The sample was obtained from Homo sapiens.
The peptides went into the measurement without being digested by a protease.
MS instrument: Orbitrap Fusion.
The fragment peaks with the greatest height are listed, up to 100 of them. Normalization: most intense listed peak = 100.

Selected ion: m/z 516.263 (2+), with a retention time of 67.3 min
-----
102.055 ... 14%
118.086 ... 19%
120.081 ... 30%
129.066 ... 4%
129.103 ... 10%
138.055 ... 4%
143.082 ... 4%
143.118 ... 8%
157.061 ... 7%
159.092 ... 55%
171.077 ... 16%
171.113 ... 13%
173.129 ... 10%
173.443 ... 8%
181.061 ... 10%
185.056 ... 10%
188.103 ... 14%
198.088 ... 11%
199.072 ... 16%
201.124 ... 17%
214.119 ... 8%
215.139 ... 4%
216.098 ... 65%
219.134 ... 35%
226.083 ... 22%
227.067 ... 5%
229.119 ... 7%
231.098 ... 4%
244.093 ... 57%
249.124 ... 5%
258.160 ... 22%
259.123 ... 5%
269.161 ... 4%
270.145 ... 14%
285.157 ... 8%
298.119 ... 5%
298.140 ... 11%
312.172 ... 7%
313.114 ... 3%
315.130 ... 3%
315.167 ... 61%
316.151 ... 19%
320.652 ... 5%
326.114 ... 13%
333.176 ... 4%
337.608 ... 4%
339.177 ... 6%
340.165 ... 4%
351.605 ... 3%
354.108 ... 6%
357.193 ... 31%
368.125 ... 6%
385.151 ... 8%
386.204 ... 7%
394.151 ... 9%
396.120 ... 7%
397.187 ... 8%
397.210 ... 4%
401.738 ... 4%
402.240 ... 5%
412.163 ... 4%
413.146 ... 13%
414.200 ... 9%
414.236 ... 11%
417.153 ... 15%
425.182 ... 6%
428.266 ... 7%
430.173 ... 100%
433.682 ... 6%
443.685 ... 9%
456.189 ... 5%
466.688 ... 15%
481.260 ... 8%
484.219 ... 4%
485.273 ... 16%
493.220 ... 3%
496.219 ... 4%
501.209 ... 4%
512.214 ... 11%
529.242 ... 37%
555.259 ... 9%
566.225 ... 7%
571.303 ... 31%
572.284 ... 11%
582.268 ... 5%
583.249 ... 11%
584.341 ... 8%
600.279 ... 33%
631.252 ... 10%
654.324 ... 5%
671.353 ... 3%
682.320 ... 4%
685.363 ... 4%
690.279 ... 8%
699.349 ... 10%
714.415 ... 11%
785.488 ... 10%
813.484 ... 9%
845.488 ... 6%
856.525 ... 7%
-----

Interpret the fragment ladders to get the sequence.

The precursor at m/z 516.263 with charge 2+ has a neutral mass of 1030.511 Da.

y series, reading in from the C-terminus, initial value water plus a proton (19.018):
y1 118.086: +99.068 = V
y2 219.134: +101.048 = T
y3 333.176: +114.042 = N
From the final y ion to the whole peptide (MH+): 698.34 = a gap, left open

We read the b series from the N-terminus, starting from a proton (1.007):
b2 244.093: +243.086 = a gap that could be D + Q, or E + N, or G + W
b3 430.173: +186.080 = W
b4 529.242: +99.069 = V
b5 600.279: +71.037 = A
b6 699.349: +99.070 = V
End of the b ladder to MH+ - H2O: 314.16 = a gap that could be K + W

Putting the steps together: [gap 243.086]WVAVNTV. This is not a full sequence.

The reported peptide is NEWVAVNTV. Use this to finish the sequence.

243.086 = NE (calculated 243.086)
Its calculated mass is 1030.508 Da, and the precursor gives 1030.511.

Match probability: 0.99
Interpreted peaks:
b3	430.173
a2	216.098
y3-H2O	315.167
b2	244.093
Imm-W	159.092
b4	529.242
y2	219.134
b5	600.279
internal WVA	357.193
b2-H2O	226.083
y1	118.086
y3-NH3	316.151
y2-H2O	201.124
y5-H2O	485.273
Imm-E	102.055
internal VA	171.113
b3-NH3	413.146
y4-H2O	414.236
a5	572.284
b4-NH3	512.214
b5-NH3	583.249
b6	699.349
internal VN	214.119
internal VA-CO	143.118
internal AVN	285.157
y6-H2O	584.341
internal AVNT	386.204
b5-H2O	582.268
b2-NH3	227.067
b6-NH3	682.320
b3-H2O	412.163
y3	333.176
a6	671.353